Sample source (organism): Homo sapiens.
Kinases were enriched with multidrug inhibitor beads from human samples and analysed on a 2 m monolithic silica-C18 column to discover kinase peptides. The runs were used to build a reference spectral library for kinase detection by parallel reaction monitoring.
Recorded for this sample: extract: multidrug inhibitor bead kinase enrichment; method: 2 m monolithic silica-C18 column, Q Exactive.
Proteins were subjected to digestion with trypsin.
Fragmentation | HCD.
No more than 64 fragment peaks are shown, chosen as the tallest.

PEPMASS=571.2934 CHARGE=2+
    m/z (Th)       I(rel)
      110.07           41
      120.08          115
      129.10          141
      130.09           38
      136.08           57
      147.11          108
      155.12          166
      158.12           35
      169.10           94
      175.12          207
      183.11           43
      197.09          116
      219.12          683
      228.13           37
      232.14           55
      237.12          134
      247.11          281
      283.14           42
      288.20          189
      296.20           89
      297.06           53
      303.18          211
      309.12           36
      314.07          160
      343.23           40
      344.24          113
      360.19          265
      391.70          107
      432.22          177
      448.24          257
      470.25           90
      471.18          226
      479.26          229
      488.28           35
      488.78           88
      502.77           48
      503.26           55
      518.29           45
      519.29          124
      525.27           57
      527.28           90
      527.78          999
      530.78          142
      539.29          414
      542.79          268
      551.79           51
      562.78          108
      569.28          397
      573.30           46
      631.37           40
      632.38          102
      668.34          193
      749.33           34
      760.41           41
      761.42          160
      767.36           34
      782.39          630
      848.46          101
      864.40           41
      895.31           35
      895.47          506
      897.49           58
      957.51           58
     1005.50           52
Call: M(+15.99)VINVHEAGR
Confidence: 0.99
Modified residues: oxidation on M1 | Calculated monoisotopic mass: 1140.5710 Da | Error: +1.1 ppm | Matched intensity: 49% | Cleavages seen: 8 of 9 | From protein: Hepatocyte growth factor receptor (MET, P08581) | Precursor neutral mass: 1140.572 Da
What each peak is: 175.12: y1 | 232.14: y2 | 303.18: y3 | 432.22: y4 | 569.28: y5 | 668.34: y6 | 782.39: y7 | 391.70: y7^2+ | 895.47: y8 | 448.24: y8^2+ | 247.11: b2 | 360.19: b3 | 573.30: b5 | 183.11: b2-64 | 296.20: b3-64 | 219.12: a2 | 539.29: parent-64^2+ | 562.78: parent-17^2+ | 228.13: internal IN | 110.07: Imm-H